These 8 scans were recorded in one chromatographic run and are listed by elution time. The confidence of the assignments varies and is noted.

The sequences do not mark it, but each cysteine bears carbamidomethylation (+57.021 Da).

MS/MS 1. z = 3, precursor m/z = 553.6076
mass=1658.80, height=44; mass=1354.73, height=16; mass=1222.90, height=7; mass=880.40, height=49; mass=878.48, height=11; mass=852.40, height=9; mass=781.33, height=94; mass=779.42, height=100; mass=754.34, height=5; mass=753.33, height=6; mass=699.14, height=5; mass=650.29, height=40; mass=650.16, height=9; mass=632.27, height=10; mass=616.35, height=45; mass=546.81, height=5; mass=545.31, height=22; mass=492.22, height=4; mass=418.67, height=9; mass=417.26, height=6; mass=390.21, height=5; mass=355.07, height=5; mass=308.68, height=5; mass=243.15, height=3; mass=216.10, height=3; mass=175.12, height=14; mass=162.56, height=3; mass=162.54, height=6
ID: GRYDGTMVYAQNKR
Estimated confidence: 99%
Not ruled out: nothing close
Elemental formula: C70H111N23O22S; Share of listed intensity explained: 86%
Explained peaks:
mass=1658.80, height=44 [prec]; mass=1354.73, height=16 [n/a]; mass=1222.90, height=7 [n/a]; mass=880.40, height=49 [b8]; mass=878.48, height=11 [y7]; mass=852.40, height=9 [a8]; mass=781.33, height=94 [b7]; mass=779.42, height=100 [y6]; mass=754.34, height=5 [n/a]; mass=753.33, height=6 [a7]; mass=699.14, height=5 [n/a]; mass=650.29, height=40 [b6]; mass=650.16, height=9 [n/a]; mass=632.27, height=10 [b6-H2O]; mass=616.35, height=45 [y5]; mass=546.81, height=5 [n/a]; mass=545.31, height=22 [y4]; mass=492.22, height=4 [b4]; mass=418.67, height=9 [n/a]; mass=417.26, height=6 [y3]; mass=390.21, height=5 [y6^2]; mass=355.07, height=5 [n/a]; mass=308.68, height=5 [y5^2]; mass=243.15, height=3 [int NK]; mass=216.10, height=3 [n/a]; mass=175.12, height=14 [y1]; mass=162.56, height=3 [n/a]; mass=162.54, height=6 [n/a]

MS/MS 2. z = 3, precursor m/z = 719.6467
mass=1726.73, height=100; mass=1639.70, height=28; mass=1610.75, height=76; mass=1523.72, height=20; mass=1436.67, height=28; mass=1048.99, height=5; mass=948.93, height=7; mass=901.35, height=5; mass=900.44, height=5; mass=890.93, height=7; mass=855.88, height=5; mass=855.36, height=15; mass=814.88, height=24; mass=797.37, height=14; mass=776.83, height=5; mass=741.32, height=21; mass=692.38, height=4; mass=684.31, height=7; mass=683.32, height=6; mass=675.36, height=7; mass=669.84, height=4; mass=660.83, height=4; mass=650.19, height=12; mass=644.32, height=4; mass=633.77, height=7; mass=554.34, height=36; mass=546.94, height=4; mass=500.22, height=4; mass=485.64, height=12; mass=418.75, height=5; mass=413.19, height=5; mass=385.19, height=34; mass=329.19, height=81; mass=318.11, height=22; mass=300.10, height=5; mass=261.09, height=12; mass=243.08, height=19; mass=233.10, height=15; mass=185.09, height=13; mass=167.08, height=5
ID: EMGISSANTDNTQSS(+79.97)PKPGR
Estimated confidence: 65%
Not ruled out: EMGISSANTDNTQS(+79.97)SPKPGR [20%]; EMGISSANTDNT(+79.97)QSSPKPGR [5%]
These differ only in where the modification sits.
Explained peaks under the best match:
mass=1726.73, height=100 [y16]; mass=1639.70, height=28 [y15]; mass=1610.75, height=76 [n/a]; mass=1523.72, height=20 [n/a]; mass=1436.67, height=28 [n/a]; mass=1048.99, height=5 [n/a]; mass=948.93, height=7 [y18^2]; mass=901.35, height=5 [n/a]; mass=900.44, height=5 [n/a]; mass=890.93, height=7 [n/a]; mass=855.88, height=5 [n/a]; mass=855.36, height=15 [y16-NH3^2]; mass=814.88, height=24 [y16-H3PO4^2]; mass=797.37, height=14 [n/a]; mass=776.83, height=5 [y14^2]; mass=741.32, height=21 [y13^2]; mass=692.38, height=4 [n/a]; mass=684.31, height=7 [y12^2]; mass=683.32, height=6 [n/a]; mass=675.36, height=7 [n/a]; mass=669.84, height=4 [n/a]; mass=660.83, height=4 [n/a]; mass=650.19, height=12 [n/a]; mass=644.32, height=4 [n/a]; mass=633.77, height=7 [y11^2]; mass=554.34, height=36 [y5]; mass=546.94, height=4 [n/a]; mass=500.22, height=4 [b5-H2O]; mass=485.64, height=12 [n/a]; mass=418.75, height=5 [n/a]; mass=413.19, height=5 [b4-H2O]; mass=385.19, height=34 [n/a]; mass=329.19, height=81 [y3]; mass=318.11, height=22 [b3]; mass=300.10, height=5 [b3-H2O]; mass=261.09, height=12 [b2]; mass=243.08, height=19 [b2-H2O]; mass=233.10, height=15 [a2]; mass=185.09, height=13 [n/a]; mass=167.08, height=5 [n/a]

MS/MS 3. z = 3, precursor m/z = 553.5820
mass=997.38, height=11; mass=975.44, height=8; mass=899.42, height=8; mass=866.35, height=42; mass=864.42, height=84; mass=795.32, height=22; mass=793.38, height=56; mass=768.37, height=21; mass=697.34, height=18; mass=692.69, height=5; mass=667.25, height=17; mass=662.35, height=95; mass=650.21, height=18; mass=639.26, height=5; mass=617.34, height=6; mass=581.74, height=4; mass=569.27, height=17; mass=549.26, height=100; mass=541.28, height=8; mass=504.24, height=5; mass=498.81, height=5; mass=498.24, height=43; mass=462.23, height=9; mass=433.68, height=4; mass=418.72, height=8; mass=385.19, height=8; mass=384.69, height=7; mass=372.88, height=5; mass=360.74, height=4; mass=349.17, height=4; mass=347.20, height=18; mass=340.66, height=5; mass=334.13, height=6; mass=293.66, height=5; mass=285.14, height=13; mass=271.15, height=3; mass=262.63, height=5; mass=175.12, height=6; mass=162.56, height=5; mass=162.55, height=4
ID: RTGS(+79.97)NAQAMLSDTAR
Estimated confidence: 70%
Not ruled out: RT(+79.97)GSNAQAMLSDTAR [25%]
These differ only in where the modification sits.
Explained peaks under the best match:
mass=997.38, height=11 [b9]; mass=975.44, height=8 [n/a]; mass=899.42, height=8 [b9-H3PO4]; mass=866.35, height=42 [b8]; mass=864.42, height=84 [y8]; mass=795.32, height=22 [b7]; mass=793.38, height=56 [y7]; mass=768.37, height=21 [b8-H3PO4]; mass=697.34, height=18 [b7-H3PO4]; mass=692.69, height=5 [n/a]; mass=667.25, height=17 [b6]; mass=662.35, height=95 [y6]; mass=650.21, height=18 [n/a]; mass=639.26, height=5 [a6]; mass=617.34, height=6 [n/a]; mass=581.74, height=4 [n/a]; mass=569.27, height=17 [b6-H3PO4]; mass=549.26, height=100 [y5]; mass=541.28, height=8 [n/a]; mass=504.24, height=5 [n/a]; mass=498.81, height=5 [n/a]; mass=498.24, height=43 [b5-H3PO4]; mass=462.23, height=9 [y4]; mass=433.68, height=4 [b8^2]; mass=418.72, height=8 [n/a]; mass=385.19, height=8 [n/a]; mass=384.69, height=7 [b8-H3PO4^2]; mass=372.88, height=5 [n/a]; mass=360.74, height=4 [n/a]; mass=349.17, height=4 [b7-H3PO4^2]; mass=347.20, height=18 [y3]; mass=340.66, height=5 [n/a]; mass=334.13, height=6 [b6^2]; mass=293.66, height=5 [n/a]; mass=285.14, height=13 [b6-H3PO4^2]; mass=271.15, height=3 [n/a]; mass=262.63, height=5 [n/a]; mass=175.12, height=6 [y1]; mass=162.56, height=5 [n/a]; mass=162.55, height=4 [n/a]

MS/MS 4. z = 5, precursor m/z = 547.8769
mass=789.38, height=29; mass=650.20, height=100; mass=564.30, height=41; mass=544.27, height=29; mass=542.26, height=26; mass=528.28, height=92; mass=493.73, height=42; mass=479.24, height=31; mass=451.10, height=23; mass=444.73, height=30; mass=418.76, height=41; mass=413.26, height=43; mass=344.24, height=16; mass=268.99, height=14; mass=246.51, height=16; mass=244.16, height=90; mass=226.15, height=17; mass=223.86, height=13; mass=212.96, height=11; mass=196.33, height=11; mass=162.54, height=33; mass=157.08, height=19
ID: RIPTVHS(+79.97)DPLFQHPPHSSQHLPK
Estimated confidence: 35%
Not ruled out: RIPT(+79.97)VHSDPLFQHPPHSSQHLPK [25%]
These differ only in where the modification sits.
Explained peaks under the best match:
mass=789.38, height=29 [n/a]; mass=650.20, height=100 [n/a]; mass=564.30, height=41 [y10^2]; mass=544.27, height=29 [prec-H2O^5]; mass=542.26, height=26 [b9^2]; mass=528.28, height=92 [prec-H3PO4^5]; mass=493.73, height=42 [b8^2]; mass=479.24, height=31 [n/a]; mass=451.10, height=23 [n/a]; mass=444.73, height=30 [b8-H3PO4^2]; mass=418.76, height=41 [n/a]; mass=413.26, height=43 [n/a]; mass=344.24, height=16 [n/a]; mass=268.99, height=14 [n/a]; mass=246.51, height=16 [n/a]; mass=244.16, height=90 [y2]; mass=226.15, height=17 [y2-H2O]; mass=223.86, height=13 [n/a]; mass=212.96, height=11 [n/a]; mass=196.33, height=11 [n/a]; mass=162.54, height=33 [n/a]; mass=157.08, height=19 [n/a]

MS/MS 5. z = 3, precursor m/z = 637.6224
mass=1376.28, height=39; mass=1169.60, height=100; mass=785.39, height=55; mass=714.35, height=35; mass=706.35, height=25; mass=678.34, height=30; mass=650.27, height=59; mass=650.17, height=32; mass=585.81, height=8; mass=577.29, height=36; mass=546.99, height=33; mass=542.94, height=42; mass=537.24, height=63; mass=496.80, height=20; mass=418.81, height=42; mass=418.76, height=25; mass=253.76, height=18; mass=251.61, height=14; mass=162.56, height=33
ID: VSS(+79.97)DSSVAEALAHSDSLR
Estimated confidence: 35%
Not ruled out: VS(+79.97)SDSSVAEALAHSDSLR [35%]; VSSDS(+79.97)SVAEALAHSDSLR [15%]
These differ only in where the modification sits.
Explained peaks under the best match:
mass=1376.28, height=39 [n/a]; mass=1169.60, height=100 [y11]; mass=785.39, height=55 [y7]; mass=714.35, height=35 [y6]; mass=706.35, height=25 [n/a]; mass=678.34, height=30 [y13^2]; mass=650.27, height=59 [n/a]; mass=650.17, height=32 [n/a]; mass=585.81, height=8 [n/a]; mass=577.29, height=36 [y5]; mass=546.99, height=33 [n/a]; mass=542.94, height=42 [n/a]; mass=537.24, height=63 [n/a]; mass=496.80, height=20 [n/a]; mass=418.81, height=42 [n/a]; mass=418.76, height=25 [n/a]; mass=253.76, height=18 [n/a]; mass=251.61, height=14 [n/a]; mass=162.56, height=33 [n/a]

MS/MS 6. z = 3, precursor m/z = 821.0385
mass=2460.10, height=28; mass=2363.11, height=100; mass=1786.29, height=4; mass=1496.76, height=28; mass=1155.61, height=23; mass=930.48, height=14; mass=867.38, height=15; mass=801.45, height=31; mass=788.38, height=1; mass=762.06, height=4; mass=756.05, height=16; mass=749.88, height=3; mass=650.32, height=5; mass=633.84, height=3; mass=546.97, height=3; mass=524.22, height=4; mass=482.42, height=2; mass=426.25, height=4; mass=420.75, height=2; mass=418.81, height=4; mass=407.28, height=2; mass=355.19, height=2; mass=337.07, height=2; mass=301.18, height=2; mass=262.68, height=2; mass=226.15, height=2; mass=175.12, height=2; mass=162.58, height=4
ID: TVRS(+79.97)PYT(+79.97)PDEPKEPIWVMR
Estimated confidence: 75%
Not ruled out: T(+79.97)VRSPYT(+79.97)PDEPKEPIWVMR [10%]; TVRS(+79.97)PY(+79.97)TPDEPKEPIWVMR [5%]
These differ only in where the modification sits.
Explained peaks under the best match:
mass=2460.10, height=28 [n/a]; mass=2363.11, height=100 [n/a]; mass=1786.29, height=4 [n/a]; mass=1496.76, height=28 [y12]; mass=1155.61, height=23 [y9]; mass=930.48, height=14 [y7]; mass=867.38, height=15 [b7-H3PO4]; mass=801.45, height=31 [y6]; mass=788.38, height=1 [prec-H3PO4^3]; mass=762.06, height=4 [n/a]; mass=756.05, height=16 [n/a]; mass=749.88, height=3 [n/a]; mass=650.32, height=5 [n/a]; mass=633.84, height=3 [y10-H2O^2]; mass=546.97, height=3 [n/a]; mass=524.22, height=4 [b4]; mass=482.42, height=2 [n/a]; mass=426.25, height=4 [b4-H3PO4]; mass=420.75, height=2 [n/a]; mass=418.81, height=4 [n/a]; mass=407.28, height=2 [n/a]; mass=355.19, height=2 [n/a]; mass=337.07, height=2 [n/a]; mass=301.18, height=2 [n/a]; mass=262.68, height=2 [n/a]; mass=226.15, height=2 [int PK]; mass=175.12, height=2 [y1]; mass=162.58, height=4 [n/a]

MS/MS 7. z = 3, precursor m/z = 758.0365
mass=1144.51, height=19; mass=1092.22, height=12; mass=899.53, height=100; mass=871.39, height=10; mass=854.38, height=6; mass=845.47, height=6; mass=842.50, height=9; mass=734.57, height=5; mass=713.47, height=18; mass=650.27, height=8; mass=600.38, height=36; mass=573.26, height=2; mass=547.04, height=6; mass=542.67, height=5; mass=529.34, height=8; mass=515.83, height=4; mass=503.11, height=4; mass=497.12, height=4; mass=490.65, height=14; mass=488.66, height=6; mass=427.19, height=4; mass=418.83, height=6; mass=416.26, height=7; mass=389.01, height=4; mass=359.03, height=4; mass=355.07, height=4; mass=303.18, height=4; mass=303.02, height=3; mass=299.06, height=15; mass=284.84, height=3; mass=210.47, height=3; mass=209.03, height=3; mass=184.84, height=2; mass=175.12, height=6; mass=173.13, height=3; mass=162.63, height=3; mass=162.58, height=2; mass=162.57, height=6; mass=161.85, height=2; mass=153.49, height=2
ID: SLSRDGAS(+79.97)DFGSLGELALLQR
Estimated confidence: 30%
Not ruled out: S(+79.97)LSRDGASDFGSLGELALLQR [30%]; SLS(+79.97)RDGASDFGSLGELALLQR [15%]; SLSRDGASDFGS(+79.97)LGELALLQR [10%]
These differ only in where the modification sits.
Explained peaks under the best match:
mass=1144.51, height=19 [n/a]; mass=1092.22, height=12 [n/a]; mass=899.53, height=100 [y8]; mass=871.39, height=10 [b9-H3PO4]; mass=854.38, height=6 [n/a]; mass=845.47, height=6 [n/a]; mass=842.50, height=9 [y7]; mass=734.57, height=5 [n/a]; mass=713.47, height=18 [y6]; mass=650.27, height=8 [n/a]; mass=600.38, height=36 [y5]; mass=573.26, height=2 [n/a]; mass=547.04, height=6 [n/a]; mass=542.67, height=5 [n/a]; mass=529.34, height=8 [y4]; mass=515.83, height=4 [n/a]; mass=503.11, height=4 [n/a]; mass=497.12, height=4 [n/a]; mass=490.65, height=14 [n/a]; mass=488.66, height=6 [n/a]; mass=427.19, height=4 [n/a]; mass=418.83, height=6 [n/a]; mass=416.26, height=7 [y3]; mass=389.01, height=4 [n/a]; mass=359.03, height=4 [n/a]; mass=355.07, height=4 [n/a]; mass=303.18, height=4 [y2]; mass=303.02, height=3 [n/a]; mass=299.06, height=15 [n/a]; mass=284.84, height=3 [n/a]; mass=210.47, height=3 [n/a]; mass=209.03, height=3 [n/a]; mass=184.84, height=2 [n/a]; mass=175.12, height=6 [y1]; mass=173.13, height=3 [a2]; mass=162.63, height=3 [n/a]; mass=162.58, height=2 [n/a]; mass=162.57, height=6 [n/a]; mass=161.85, height=2 [n/a]; mass=153.49, height=2 [n/a]

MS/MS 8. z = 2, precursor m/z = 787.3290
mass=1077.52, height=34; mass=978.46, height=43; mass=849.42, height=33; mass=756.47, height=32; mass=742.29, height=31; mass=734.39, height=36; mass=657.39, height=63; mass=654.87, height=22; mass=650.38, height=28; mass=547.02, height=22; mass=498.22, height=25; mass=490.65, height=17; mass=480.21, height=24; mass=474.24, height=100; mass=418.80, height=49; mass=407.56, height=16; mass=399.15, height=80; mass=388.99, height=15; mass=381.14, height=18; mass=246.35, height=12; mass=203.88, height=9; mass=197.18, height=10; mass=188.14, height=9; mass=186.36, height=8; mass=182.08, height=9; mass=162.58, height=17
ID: (+42.01)-AS(+79.97)TDVEDFIGQNR
Estimated confidence: 50%
Not ruled out: (+42.01)-AST(+79.97)DVEDFIGQNR [40%]
These differ only in where the modification sits.
Explained peaks under the best match:
mass=1077.52, height=34 [y9]; mass=978.46, height=43 [y8]; mass=849.42, height=33 [y7]; mass=756.47, height=32 [n/a]; mass=742.29, height=31 [b7-H3PO4]; mass=734.39, height=36 [y6]; mass=657.39, height=63 [n/a]; mass=654.87, height=22 [n/a]; mass=650.38, height=28 [n/a]; mass=547.02, height=22 [n/a]; mass=498.22, height=25 [b5-H3PO4]; mass=490.65, height=17 [n/a]; mass=480.21, height=24 [n/a]; mass=474.24, height=100 [y4]; mass=418.80, height=49 [n/a]; mass=407.56, height=16 [n/a]; mass=399.15, height=80 [b4-H3PO4]; mass=388.99, height=15 [n/a]; mass=381.14, height=18 [n/a]; mass=246.35, height=12 [n/a]; mass=203.88, height=9 [n/a]; mass=197.18, height=10 [n/a]; mass=188.14, height=9 [n/a]; mass=186.36, height=8 [n/a]; mass=182.08, height=9 [n/a]; mass=162.58, height=17 [n/a]

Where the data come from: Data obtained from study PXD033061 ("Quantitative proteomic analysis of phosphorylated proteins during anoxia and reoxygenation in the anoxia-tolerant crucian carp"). Sample source (organism): Carassius carassius. Conditions of this sample: material: brain; extract: phosphopeptides (TiO2 enrichment). Enzymatic digestion was performed using trypsin. Instrument: Q Exactive.